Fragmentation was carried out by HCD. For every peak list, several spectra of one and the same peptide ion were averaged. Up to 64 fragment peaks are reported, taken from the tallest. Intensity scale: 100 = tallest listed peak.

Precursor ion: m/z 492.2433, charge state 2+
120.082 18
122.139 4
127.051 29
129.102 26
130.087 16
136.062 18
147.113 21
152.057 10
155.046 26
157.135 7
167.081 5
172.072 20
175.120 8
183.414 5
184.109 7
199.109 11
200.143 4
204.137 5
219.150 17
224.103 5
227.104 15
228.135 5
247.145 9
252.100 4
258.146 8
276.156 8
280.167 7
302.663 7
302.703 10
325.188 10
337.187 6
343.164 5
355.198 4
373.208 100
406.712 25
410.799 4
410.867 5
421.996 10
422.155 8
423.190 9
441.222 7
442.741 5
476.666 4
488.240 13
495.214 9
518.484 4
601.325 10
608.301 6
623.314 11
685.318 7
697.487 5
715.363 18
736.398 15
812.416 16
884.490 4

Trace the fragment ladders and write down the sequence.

Precursor m/z = 492.2433, charge = 2+, neutral mass = 982.472 Da.

Reading from the C-terminal end, the y series starts at water plus a proton (19.018):
y1 147.113: +128.095 = K
y2 276.156: +129.043 = E
y3 373.208: +97.052 = P
y4 488.240: +115.032 = D
y5 601.325: +113.085 = L/I
y6 715.363: +114.038 = N
y7 812.416: +97.053 = P
Remaining mass between the last y ion and MH+: 171.06 = perhaps G + N (order unknown)

These singly charged ions give only part of the sequence: <171.06>PNLDPEK. Any L could be I.

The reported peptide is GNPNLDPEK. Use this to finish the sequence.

171.06 Da is GN, whose residues add up to 171.064.
Calculated mass 982.472 Da; observed 982.472 Da.

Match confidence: 99%
Labelled peaks:
- y(1) +K, 147.113
- y(2) +E, 276.156
- y(3) +P, 373.208
- y(4) +D, 488.240
- y(5) +L, 601.325
- y(6) +N, 715.363
- y(7) +P, 812.416
- y(7)^2, 406.712
- b(2) +GN, 172.072
- y(1)-H2O, 129.102
- y(1)-NH3, 130.087
- y(2)-H2O, 258.146
- y(3)-H2O, 355.198
- b(2)-NH3, 155.046
- b(3)-NH3, 252.100
- internal-PE-CO, 199.109
- internal-NL-CO, 200.143
- internal-PE, 227.104
- internal-NL, 228.135
- internal-PNL, 325.188
- internal-NLD, 343.164